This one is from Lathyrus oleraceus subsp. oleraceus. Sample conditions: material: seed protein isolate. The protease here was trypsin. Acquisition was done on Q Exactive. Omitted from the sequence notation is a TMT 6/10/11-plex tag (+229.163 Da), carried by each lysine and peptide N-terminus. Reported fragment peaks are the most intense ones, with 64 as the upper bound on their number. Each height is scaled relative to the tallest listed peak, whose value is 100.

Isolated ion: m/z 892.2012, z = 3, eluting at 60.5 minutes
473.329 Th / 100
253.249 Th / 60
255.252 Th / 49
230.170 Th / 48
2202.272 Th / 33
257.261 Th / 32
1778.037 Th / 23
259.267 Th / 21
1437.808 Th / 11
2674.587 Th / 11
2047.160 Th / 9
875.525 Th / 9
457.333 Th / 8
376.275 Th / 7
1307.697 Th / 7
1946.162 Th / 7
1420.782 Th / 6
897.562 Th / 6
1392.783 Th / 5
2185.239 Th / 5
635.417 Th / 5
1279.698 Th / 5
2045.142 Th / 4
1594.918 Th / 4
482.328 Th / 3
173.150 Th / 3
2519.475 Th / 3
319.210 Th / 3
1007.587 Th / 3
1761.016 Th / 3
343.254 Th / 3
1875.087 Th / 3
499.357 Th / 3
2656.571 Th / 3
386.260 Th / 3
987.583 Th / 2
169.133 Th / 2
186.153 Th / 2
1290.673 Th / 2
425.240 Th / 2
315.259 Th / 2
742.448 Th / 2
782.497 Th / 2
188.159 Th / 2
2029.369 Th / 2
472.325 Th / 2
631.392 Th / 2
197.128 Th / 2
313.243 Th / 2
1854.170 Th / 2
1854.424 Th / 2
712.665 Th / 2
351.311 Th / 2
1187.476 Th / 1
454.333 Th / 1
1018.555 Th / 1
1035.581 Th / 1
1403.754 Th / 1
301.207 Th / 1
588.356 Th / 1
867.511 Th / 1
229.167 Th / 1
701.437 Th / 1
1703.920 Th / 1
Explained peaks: 230.170 [cleaved tag]; 315.259 [a1]; 343.254 [b1]; 376.275 [y1]; 425.240 [int(PVLD)]; 473.329 [y2]; 482.328 [b2-NH3]; 499.357 [b2]; 588.356 [y3]; 701.437 [y4]; 742.448 [b4-NH3]; 782.497 [y5-H2O]; 897.562 [y6]; 987.583 [b13++]; 1007.587 [a6]; 1018.555 [b6-NH3]; 1035.581 [b6]; 1279.698 [a9]; 1290.673 [b9-NH3]; 1307.697 [b9]; 1392.783 [a10]; 1403.754 [b10-NH3]; 1420.782 [b10]; 1761.016 [b11-NH3]; 1778.037 [b11]; 1875.087 [b12]; 2185.239 [b15-NH3]; 2202.272 [b15]; 2674.587 [p]
Candidate peptides:
1) LRPYFESGQLKPVLDPK: 99%
PTMs: only the fixed ones
Calculated mass: 2673.5826 Da
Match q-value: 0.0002
Source protein: Enoyl reductase (ER) domain-containing protein (KIW84_012628, A0A9D5BI80)
Residues: 282-298
Measured neutral mass: 2673.582 Da
Order not fixed by the main ion series: P3-E6, S7-Q9